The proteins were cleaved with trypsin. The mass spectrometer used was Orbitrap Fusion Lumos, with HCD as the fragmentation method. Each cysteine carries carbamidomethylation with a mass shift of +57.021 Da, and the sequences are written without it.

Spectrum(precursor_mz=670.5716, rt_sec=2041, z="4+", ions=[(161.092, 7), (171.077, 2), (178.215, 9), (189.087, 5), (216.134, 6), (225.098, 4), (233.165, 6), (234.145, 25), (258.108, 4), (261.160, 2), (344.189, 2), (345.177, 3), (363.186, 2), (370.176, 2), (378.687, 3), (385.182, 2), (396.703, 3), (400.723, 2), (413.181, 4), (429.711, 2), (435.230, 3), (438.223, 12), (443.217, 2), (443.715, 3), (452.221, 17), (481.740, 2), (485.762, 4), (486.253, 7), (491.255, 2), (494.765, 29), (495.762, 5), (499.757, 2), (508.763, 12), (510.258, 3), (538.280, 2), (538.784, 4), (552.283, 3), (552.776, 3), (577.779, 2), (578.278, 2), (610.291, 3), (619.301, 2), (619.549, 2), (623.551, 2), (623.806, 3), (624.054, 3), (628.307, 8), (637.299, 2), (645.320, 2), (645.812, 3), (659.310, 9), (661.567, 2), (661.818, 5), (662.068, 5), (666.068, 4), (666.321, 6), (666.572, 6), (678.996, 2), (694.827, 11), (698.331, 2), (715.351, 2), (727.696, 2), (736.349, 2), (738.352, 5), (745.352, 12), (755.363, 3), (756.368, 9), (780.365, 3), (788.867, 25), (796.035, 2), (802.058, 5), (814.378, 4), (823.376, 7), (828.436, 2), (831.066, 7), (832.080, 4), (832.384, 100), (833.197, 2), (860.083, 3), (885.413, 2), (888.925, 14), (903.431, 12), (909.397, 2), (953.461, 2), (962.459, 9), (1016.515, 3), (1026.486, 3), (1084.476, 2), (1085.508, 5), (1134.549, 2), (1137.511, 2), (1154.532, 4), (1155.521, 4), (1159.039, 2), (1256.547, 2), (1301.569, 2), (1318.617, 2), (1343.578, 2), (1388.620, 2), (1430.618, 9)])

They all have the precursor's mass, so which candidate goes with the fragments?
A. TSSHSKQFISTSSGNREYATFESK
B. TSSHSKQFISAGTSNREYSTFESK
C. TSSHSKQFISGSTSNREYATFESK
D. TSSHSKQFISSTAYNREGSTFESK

Answer: D

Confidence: 0.99
What each peak is: a2 = 161.092 | b2-H2O = 171.077 | b2 = 189.087 | y2-H2O = 216.134 | int SH = 225.098 | int FI-CO = 233.165 | y2 = 234.145 | b3-H2O = 258.108 | int FI = 261.160 | y3-H2O = 345.177 | y3 = 363.186 | b7-NH3 2+ = 370.176 | b7 2+ = 378.687 | a4 = 385.182 | b4 = 413.181 | b8-H2O 2+ = 443.217 | b8-NH3 2+ = 443.715 | b8 2+ = 452.221 | b9-H2O 2+ = 499.757 | b9 2+ = 508.763 | y4 = 510.258 | b10 2+ = 552.283 | y10 2+ = 577.779 | y10 2+ isotope = 578.278 | b6-H2O = 610.291 | y22 4+ = 623.551 | y22 4+ isotope = 623.806 | y22 4+ 2nd isotope = 624.054 | b6 = 628.307 | y11 2+ = 659.310 | p-H2O 4+ = 666.068 | p-NH3 4+ = 666.321 | p-NH3 4+ isotope = 666.572 | y12 2+ = 694.827 | y6 = 698.331 | y13-H2O 2+ = 736.349 | b7-H2O = 738.352 | y13 2+ = 745.352 | y7 = 755.363 | b7 = 756.368 | y14-NH3 2+ = 780.365 | y14 2+ = 788.867 | y21 3+ = 802.058 | y15-H2O 2+ = 823.376 | y22 3+ = 831.066 | y15 2+ = 832.384 | y23 3+ = 860.083 | b8-H2O = 885.413 | y16 2+ = 888.925 | b8 = 903.431 | y17-H2O 2+ = 953.461 | y17 2+ = 962.459 | b9 = 1016.515 | y18 2+ = 1026.486 | b20 2+ = 1085.508 | y10-NH3 = 1137.511 | y10 = 1154.532 | b21 2+ = 1159.039